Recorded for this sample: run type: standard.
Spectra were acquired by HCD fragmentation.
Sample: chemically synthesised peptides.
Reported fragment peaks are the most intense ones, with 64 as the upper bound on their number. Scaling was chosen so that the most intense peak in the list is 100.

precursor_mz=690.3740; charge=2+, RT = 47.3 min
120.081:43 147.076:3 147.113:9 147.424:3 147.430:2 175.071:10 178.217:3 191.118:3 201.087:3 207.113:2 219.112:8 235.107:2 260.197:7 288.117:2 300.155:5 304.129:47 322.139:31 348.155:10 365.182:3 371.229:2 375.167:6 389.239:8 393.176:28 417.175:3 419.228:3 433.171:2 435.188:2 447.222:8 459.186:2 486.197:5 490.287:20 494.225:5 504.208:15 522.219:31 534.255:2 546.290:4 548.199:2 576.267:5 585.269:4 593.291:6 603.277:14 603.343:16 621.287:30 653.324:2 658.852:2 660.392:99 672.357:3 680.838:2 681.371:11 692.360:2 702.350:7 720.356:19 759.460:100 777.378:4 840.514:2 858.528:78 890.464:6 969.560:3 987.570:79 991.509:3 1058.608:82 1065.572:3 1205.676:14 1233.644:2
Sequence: SSFAEVVGLTELK - 99%
PTMs: none; Chemical formula: C62H102N14O21; Monoisotopic mass: 1378.7344 Da; Precursor mass error: -0.7 ppm; Cleavages seen: 11 of 12; Neutral mass: 1378.733 Da; Residues the ladder does not order: none
Labelled peaks:
147.11  y1
260.20  y2
389.24  y3
490.29  y4
660.39  y6
759.46  y7
858.53  y8
987.57  y9
1058.61  y10
1205.68  y11
603.34  y11++
175.07  b2
322.14  b3
393.18  b4
522.22  b5
621.29  b6
720.36  b7
777.38  b8
890.46  b9
991.51  b10
1233.64  b12
371.23  y3-H2O
840.51  y8-H2O
969.56  y9-H2O
304.13  b3-H2O
375.17  b4-H2O
504.21  b5-H2O
603.28  b6-H2O
702.35  b7-H2O
147.08  a2
365.18  a4
494.23  a5
593.29  a6
692.36  a7
681.37  precursor-H2O++
191.12  FA-CO internal
201.09  AE internal
207.11  SF-CO internal
219.11  FA internal
235.11  SF internal
300.16  AEV internal
348.16  FAE internal
435.19  SFAE internal
447.22  FAEV internal
120.08  immonium F